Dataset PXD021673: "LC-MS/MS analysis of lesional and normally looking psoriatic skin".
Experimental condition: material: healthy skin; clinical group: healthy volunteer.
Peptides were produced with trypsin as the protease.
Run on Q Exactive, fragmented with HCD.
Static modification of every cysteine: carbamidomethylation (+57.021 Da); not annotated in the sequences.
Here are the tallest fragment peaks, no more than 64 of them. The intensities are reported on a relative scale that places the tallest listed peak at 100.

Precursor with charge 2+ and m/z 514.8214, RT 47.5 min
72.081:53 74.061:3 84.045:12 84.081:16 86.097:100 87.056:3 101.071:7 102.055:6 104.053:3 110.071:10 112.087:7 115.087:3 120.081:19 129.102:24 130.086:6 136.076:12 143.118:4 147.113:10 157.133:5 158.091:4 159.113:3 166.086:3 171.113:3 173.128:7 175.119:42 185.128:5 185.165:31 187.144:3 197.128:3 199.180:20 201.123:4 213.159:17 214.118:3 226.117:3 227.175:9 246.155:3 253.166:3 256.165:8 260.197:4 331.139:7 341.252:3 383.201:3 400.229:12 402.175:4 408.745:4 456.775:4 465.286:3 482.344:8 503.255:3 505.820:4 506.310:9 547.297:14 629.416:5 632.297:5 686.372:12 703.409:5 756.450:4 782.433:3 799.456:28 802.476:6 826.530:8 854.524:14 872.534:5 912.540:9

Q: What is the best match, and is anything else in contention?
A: VLLRFPQR, confident, 99%

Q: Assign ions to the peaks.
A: 175.119 (y1), 400.229 (y3), 547.297 (y4), 408.745 (y6(2+)), 465.286 (y7(2+)), 213.159 (b2), 482.344 (b4), 629.416 (b5), 854.524 (b7), 158.091 (y1-NH3), 383.201 (y3-NH3), 686.372 (y5-NH3), 799.456 (y6-NH3), 912.540 (y7-NH3), 456.775 (y7-NH3(2+)), 185.165 (a2), 826.530 (a7), 505.820 (parent-H2O(2+)), 506.310 (parent-NH3(2+)), 199.180 (internal LL-CO), 226.117 (internal PQ), 227.175 (internal LL), 72.081 (Imm-V), 84.045 (Imm-Q-NH3), 86.097 (Imm-L/I), 101.071 (Imm-Q), 112.087 (Imm-R-NH3), 120.081 (Imm-F)